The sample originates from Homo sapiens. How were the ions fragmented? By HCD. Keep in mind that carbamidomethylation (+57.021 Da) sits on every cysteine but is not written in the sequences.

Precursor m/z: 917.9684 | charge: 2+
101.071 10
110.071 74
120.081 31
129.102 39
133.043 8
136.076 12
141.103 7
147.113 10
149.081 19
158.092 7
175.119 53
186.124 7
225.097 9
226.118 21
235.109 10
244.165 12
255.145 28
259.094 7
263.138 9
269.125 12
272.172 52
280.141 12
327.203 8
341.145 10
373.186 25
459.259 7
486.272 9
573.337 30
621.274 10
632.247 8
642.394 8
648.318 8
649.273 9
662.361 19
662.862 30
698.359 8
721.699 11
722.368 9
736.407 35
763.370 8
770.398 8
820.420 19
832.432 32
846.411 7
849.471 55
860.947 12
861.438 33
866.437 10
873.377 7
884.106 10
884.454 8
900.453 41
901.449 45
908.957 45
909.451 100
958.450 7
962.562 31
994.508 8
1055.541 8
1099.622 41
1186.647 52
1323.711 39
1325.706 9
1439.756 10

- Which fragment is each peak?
  175.119 y1 +R; 272.172 y2 +P; 573.337 y5 +STI; 736.407 y6 +Y; 849.471 y7 +L; 962.562 y8 +L; 1099.622 y9 +H; 1186.647 y10 +S; 1323.711 y11 +H; 662.361 y11(2+); 832.432 y14(2+) +PQD; 860.947 y15(2+) +G; 269.125 b3 +NGP; 649.273 b6 +QDH; 873.377 b8 +SH; 158.092 y1-NH3; 255.145 y2-NH3; 632.247 b6-NH3; 621.274 a6; 908.957 precursor-H2O(2+); 909.451 precursor-NH3(2+); 225.097 int(HS); 226.118 int(PQ); 341.145 int(PQD); 101.071 immonium Q; 110.071 immonium H; 136.076 immonium Y; 662.862 y11(2+)+i

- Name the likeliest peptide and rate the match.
  NGPQDHSHLLYSTIPR, probability 0.90

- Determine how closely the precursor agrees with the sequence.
  Theoretical m/z = 917.9634, thus error = +5.5 ppm.

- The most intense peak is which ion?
  The annotation at m/z 909.451 is precursor-NH3(2+), which stands for the whole peptide after loss of ammonia.

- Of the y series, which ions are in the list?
  y1, y2, y5, y6, y7, y8, y9, y10, y11, y14 and y15.

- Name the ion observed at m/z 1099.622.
  The peak at m/z 1099.622 is the ion y9, which here means the last 9 residues (HLLYSTIPR), charge 1+.